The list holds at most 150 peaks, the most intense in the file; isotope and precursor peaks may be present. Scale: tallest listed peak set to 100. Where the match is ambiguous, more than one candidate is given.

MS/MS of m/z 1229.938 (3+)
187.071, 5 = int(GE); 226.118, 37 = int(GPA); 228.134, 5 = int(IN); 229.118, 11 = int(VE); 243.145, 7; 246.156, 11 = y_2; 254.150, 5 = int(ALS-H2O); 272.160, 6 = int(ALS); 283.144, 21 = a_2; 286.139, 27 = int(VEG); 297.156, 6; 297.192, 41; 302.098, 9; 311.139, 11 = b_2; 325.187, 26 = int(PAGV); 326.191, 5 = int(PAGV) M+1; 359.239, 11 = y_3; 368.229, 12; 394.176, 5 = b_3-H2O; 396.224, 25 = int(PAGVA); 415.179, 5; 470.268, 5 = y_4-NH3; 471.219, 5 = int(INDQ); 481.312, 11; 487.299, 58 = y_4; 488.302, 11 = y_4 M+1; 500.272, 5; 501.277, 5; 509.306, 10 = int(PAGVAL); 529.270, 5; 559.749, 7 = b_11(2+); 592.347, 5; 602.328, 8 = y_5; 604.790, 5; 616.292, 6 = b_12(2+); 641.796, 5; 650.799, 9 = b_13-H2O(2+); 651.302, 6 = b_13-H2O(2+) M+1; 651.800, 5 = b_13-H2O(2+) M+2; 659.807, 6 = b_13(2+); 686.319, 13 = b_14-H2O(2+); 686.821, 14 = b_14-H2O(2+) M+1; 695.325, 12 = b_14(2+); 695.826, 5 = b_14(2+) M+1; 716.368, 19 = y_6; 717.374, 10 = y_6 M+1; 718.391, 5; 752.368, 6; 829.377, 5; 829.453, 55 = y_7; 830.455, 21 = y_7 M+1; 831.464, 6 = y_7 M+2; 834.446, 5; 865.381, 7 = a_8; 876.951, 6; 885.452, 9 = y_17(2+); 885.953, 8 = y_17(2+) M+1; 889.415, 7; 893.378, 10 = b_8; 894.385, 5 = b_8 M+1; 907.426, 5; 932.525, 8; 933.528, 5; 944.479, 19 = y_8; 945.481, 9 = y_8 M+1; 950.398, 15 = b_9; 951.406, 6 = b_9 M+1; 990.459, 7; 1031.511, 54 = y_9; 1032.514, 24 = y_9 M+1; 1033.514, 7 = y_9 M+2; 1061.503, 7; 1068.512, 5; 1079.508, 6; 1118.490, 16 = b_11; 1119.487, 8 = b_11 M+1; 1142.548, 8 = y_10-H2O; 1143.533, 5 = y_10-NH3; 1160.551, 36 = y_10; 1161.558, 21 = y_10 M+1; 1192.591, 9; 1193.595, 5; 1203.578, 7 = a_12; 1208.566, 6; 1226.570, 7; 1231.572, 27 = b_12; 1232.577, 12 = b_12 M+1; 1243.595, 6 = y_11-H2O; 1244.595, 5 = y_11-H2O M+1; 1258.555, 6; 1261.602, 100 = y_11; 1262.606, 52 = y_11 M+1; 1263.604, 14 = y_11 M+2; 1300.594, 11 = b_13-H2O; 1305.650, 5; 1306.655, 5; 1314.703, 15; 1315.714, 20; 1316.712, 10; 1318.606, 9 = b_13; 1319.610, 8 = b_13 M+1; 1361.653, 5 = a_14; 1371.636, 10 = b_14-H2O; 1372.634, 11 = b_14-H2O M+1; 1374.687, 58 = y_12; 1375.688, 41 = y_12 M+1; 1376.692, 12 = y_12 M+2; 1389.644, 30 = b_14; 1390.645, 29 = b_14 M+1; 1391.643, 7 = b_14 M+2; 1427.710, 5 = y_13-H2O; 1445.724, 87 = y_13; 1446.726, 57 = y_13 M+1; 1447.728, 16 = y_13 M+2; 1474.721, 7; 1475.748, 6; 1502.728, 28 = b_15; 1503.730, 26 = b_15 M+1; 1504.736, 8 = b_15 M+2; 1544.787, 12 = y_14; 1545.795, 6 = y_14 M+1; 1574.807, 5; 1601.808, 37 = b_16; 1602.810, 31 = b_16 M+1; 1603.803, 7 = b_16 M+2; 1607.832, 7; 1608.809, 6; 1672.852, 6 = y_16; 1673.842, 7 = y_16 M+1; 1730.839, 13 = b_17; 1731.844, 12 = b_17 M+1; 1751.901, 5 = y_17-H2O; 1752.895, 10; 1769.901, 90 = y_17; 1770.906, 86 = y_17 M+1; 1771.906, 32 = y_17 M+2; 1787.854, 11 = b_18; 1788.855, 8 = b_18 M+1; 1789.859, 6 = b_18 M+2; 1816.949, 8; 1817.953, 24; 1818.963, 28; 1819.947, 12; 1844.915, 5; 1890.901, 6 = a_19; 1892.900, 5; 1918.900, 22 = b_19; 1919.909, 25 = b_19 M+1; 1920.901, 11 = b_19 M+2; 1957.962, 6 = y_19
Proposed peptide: YFTAGESHGPALSAIVEGMPAGVALTESDINDQLAR 99%
Monoisotopic mass: 3686.7886 Da
Share of listed intensity explained: 82%
Bonds covered: 26 of 35
Species: Chlorobaculum tepidum
Residues the ladder does not order: Y1-F2, T3-H8, P10-A11, A21-G22, A35-R36

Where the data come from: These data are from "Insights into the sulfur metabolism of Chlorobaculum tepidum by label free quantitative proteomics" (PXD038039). Sample organism: Chlorobaculum tepidum TLS. Recorded for this sample: material: whole cell lysate; time: 40 hours post incubation. Proteins were subjected to digestion with trypsin. MS/MS fragmentation: HCD.